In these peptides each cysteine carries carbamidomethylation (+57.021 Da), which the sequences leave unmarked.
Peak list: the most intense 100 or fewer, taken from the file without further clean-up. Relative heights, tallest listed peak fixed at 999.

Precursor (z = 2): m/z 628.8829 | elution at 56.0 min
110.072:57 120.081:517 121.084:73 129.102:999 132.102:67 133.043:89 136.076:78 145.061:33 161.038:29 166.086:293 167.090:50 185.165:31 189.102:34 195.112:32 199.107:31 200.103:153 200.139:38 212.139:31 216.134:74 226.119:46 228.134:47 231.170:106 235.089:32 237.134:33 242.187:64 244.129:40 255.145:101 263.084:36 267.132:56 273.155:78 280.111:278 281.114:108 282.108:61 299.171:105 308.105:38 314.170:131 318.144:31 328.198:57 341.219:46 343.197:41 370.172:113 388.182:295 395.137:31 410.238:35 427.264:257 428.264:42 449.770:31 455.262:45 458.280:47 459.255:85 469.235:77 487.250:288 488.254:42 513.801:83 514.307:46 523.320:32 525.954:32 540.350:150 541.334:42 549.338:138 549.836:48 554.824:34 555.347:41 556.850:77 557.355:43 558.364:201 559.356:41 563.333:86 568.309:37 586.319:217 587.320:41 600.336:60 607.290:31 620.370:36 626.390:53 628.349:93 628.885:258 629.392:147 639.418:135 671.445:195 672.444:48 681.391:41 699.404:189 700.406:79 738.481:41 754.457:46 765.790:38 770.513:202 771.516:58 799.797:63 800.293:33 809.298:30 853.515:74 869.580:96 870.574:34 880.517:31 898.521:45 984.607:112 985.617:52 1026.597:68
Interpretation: GSKDVVIKAQVL
Probability correct: 99%
Alternative assignments: n/a
Modifications: none
Calculated monoisotopic mass: 1255.7500 Da
Bond coverage: 9 of 11
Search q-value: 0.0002
Source protein: Succinate--CoA ligase [ADP-forming] subunit beta, mitochondrial (SUCLA2, Q9P2R7)
Location: 91-102
Precursor neutral mass: 1255.751 Da
Order taken from the database: G1-S2, K8-A9
Peak labels: 132.102 [y1]; 145.061 [b2]; 231.170 [y2]; 255.145 [b3-18]; 273.155 [b3]; 299.171 [int(AQV)]; 314.170 [int(DVV)]; 328.198 [int(KAQ)]; 341.219 [y3-18]; 343.197 [int(KDV)]; 370.172 [b4-18]; 388.182 [b4]; 427.264 [int(KAQV)]; 428.264 [int(KAQV) isotope]; 449.770 [b9^2+]; 459.255 [a5]; 469.235 [b5-18]; 487.250 [b5]; 488.254 [b5 isotope]; 513.801 [b10^2+]; 514.307 [b10^2+ isotope]; 541.334 [y5-17]; 554.824 [b11-17^2+]; 556.850 [y10^2+]; 557.355 [y10^2+ isotope]; 558.364 [y5]; 563.333 [b11^2+]; 568.309 [b6-18]; 586.319 [b6]; 587.320 [b6 isotope]; 620.370 [parent-17^2+]; 628.885 [parent^2+]; 629.392 [parent^2+ isotope]; 671.445 [y6]; 672.444 [y6 isotope]; 681.391 [b7-18]; 699.404 [b7]; 700.406 [b7 isotope]; 770.513 [y7]; 771.516 [y7 isotope]; 869.580 [y8]; 880.517 [b9-18]; 984.607 [y9]; 985.617 [y9 isotope]; 1026.597 [b10]

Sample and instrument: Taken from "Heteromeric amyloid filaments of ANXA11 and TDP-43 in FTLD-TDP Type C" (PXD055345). The material is from Homo sapiens. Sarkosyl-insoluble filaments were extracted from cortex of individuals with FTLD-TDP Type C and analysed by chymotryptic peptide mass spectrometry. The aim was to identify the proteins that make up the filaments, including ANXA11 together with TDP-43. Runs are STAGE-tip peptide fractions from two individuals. The proteins had been digested by chymotrypsin. Fragmentation by HCD; spectra measured on Q Exactive Plus.